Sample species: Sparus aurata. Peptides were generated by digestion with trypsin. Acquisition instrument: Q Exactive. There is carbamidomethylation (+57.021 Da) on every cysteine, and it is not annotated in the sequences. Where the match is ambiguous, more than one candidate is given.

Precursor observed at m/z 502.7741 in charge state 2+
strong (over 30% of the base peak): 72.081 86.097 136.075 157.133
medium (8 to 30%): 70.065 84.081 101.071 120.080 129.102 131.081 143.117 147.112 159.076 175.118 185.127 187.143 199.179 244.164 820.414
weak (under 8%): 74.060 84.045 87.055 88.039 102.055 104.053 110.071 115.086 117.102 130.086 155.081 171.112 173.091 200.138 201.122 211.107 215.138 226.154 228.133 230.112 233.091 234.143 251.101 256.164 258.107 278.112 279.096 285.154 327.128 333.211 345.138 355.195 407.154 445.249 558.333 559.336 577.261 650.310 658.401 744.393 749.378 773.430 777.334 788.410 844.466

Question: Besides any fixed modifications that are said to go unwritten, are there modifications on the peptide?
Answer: None.

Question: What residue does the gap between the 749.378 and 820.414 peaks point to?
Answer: The residue mass of alanine (A) is 71.037, which matches the gap of 71.036.

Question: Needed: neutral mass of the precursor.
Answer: 1003.534 Da [(m/z − 1.00728) × 2].

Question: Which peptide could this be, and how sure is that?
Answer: AIAVNYEPK
ID confidence: firm

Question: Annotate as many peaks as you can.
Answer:
m/z 70.065: immonium P
m/z 72.081: immonium V
m/z 84.045: immonium E-H2O
m/z 84.081: immonium K-NH3
m/z 86.097: immonium L/I
m/z 87.055: immonium N
m/z 102.055: immonium E
m/z 129.102: y1-H2O
m/z 130.086: y1-NH3
m/z 136.075: immonium Y
m/z 143.117: int. AV-CO
m/z 147.112: y1
m/z 157.133: a2
m/z 171.112: int. AV
m/z 185.127: b2
m/z 226.154: y2-H2O
m/z 244.164: y2
m/z 256.164: b3
m/z 278.112: int. NY
m/z 285.154: int. AVN
m/z 355.195: y3-H2O
m/z 407.154: int. NYE
m/z 650.310: y5
m/z 749.378: y6
m/z 820.414: y7
Likely co-fragmented peptide: SAADVIAQAR [z=2] - b2 159.076, y1 175.118, b3 230.112, b4 345.138, y4 445.249, y5 558.333